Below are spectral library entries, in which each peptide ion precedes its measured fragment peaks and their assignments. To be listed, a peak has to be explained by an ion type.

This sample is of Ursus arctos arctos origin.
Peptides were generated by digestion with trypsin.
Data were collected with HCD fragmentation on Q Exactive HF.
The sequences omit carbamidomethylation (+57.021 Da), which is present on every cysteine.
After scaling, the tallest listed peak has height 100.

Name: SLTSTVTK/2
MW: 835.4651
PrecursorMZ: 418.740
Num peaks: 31
60.045 6 a1+
72.081 4 imm(V)
74.061 7 imm(T)
84.081 5 imm(K-NH3)
86.097 31 imm(L/I)
129.102 7 y1-H2O+
130.086 4 y1-NH3+
147.113 7 y1+
161.092 1 internal TS-CO
171.077 1 internal TS-H2O
173.129 100 a2+
189.087 2 internal TS
201.123 17 b2+
230.150 4 y2-H2O+
248.160 18 y2+
272.124 9 internal TST-H2O
284.160 2 b3-H2O+
290.135 4 internal TST
302.171 2 b3+
347.228 4 y3+
361.209 1 a4+
366.218 1 y7-H2O++
371.192 5 b4-H2O+
389.203 2 b4+
409.735 2 precursor-H2O++
448.277 5 y4+
472.240 2 b5-H2O+
490.248 1 b5+
535.309 7 y5+
618.349 2 y6-H2O+
636.357 18 y6+
Est. probability: 0.99

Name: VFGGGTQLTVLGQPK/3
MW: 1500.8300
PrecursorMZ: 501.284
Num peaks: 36
120.081 66 imm(F)
129.102 15 y1-H2O+
130.086 7 y1-NH3+
141.066 3 internal GT-H2O
147.113 12 y1+
159.076 3 internal GT
173.129 18 internal TV-CO
185.165 7 internal VL-CO
186.087 4 internal GQ
201.123 11 internal TV
213.160 7 internal VL
219.149 53 a2+
226.155 17 y2-H2O+
230.114 5 internal TQ
244.166 100 y2+
247.144 17 b2+
273.119 6 internal GGGT
296.197 4 internal LTV-H2O
299.171 10 internal LGQ
314.208 4 internal LTV
355.198 10 y3-NH3+
372.229 3 y3+
398.241 4 internal VLGQ
412.217 5 y4-NH3+
418.207 3 b5+
429.246 50 y4+
519.259 3 b6+
542.330 64 y5+
619.321 3 a7+
629.304 11 b7-H2O+
641.398 34 y6+
647.315 13 b7+
742.447 35 y7+
837.521 6 y8-H2O+
843.437 7 b9-H2O+
855.530 11 y8+
Est. probability: 0.99

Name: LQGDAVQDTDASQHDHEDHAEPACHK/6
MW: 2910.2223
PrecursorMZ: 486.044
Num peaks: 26
225.123 11 b2-NH3+
242.150 28 b2+
244.093 34 internal GDA
266.161 16 y2-H2O+
284.171 25 y2+
301.112 15 internal QGD
306.650 22 y5++
329.131 13 internal PAC
372.150 23 internal QGDA
414.198 15 b4+
444.199 17 y3+
466.184 16 internal PACH
467.229 14 b5-H2O+
475.218 12 y8++
584.306 12 b6+
599.918 18 y15+++
612.293 100 y5+
623.596 22 y16+++
661.939 16 y17+++
662.273 22 y17+++ M+1
665.785 14 y11++
723.318 22 y6-H2O+
741.342 17 y6+
791.829 12 y13++
792.327 15 y13++ M+1
812.370 24 y7+
Est. probability: 0.99

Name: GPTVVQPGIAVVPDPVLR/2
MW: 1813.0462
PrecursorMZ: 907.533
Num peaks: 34
127.087 2 a2+
155.082 4 b2+
171.149 4 internal VV-CO
173.129 4 internal TV-CO
175.119 6 y1+
199.144 4 internal VV
201.123 3 internal TV
228.135 4 a3+
238.119 15 b3-H2O+
256.129 13 b3+
327.203 11 a4+
337.187 22 b4-H2O+
339.202 4 internal PGIA
355.198 12 b4+
426.272 10 a5+
436.257 15 b5-H2O+
454.267 9 b5+
484.325 75 y4+
537.343 4 internal PGIAVV
554.329 3 a6+
564.316 8 b6-H2O+
582.325 8 b6+
671.898 5 y13-H2O++
679.379 3 b7+
696.406 17 y6+
795.474 10 y7+
894.545 8 y8+
965.582 19 y9+
1135.686 8 y11+
1232.738 100 y12+
1342.799 3 y13-H2O+
1343.775 11 y13-NH3+
1360.796 18 y13+
1459.867 12 y14+
Est. probability: 0.99